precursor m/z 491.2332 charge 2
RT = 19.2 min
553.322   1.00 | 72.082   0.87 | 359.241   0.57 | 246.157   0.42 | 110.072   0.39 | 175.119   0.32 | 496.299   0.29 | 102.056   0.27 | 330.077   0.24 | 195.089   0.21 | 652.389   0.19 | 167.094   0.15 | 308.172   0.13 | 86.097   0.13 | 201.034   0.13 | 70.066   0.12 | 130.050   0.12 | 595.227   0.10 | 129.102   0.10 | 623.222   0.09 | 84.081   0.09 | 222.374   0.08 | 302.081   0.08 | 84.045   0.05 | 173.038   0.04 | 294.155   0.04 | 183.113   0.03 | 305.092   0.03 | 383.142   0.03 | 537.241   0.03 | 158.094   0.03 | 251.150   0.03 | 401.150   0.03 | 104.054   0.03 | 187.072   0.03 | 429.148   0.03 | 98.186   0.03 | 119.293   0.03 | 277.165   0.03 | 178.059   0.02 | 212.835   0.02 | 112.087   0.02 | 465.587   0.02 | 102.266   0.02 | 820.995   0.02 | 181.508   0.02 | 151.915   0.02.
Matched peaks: y5 at 553.322; immonium V at 72.082; y3 at 359.241; y2 at 246.157; immonium H at 110.072; y1 at 175.119; y4 at 496.299; immonium E at 102.056; b3 at 330.077; internal-GH at 195.089; y6 at 652.389; internal-GH-CO at 167.094; internal-GHI at 308.172; immonium L/I at 86.097; b2 at 201.034; a6 at 595.227; b6 at 623.222; a3 at 302.081; immonium E-H2O at 84.045; a2 at 173.038; internal-VGH at 294.155; y1-NH3 at 158.094; internal-HI at 251.150; a4 at 401.150; internal-GE at 187.072; b4 at 429.148; y5++ at 277.165; immonium R-NH3 at 112.087
Peptide call: C[+39.9949]GEVGHIAR, 0.75
Measured neutral mass: 980.452 Da

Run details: The sample is from Sordaria macrospora. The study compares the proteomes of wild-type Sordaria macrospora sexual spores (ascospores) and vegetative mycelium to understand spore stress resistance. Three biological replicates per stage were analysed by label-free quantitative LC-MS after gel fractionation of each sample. Sample conditions: genotype: wild type; medium: SWG medium. Proteolysis was carried out with trypsin. Spectra were recorded on Q Exactive HF using HCD fragmentation.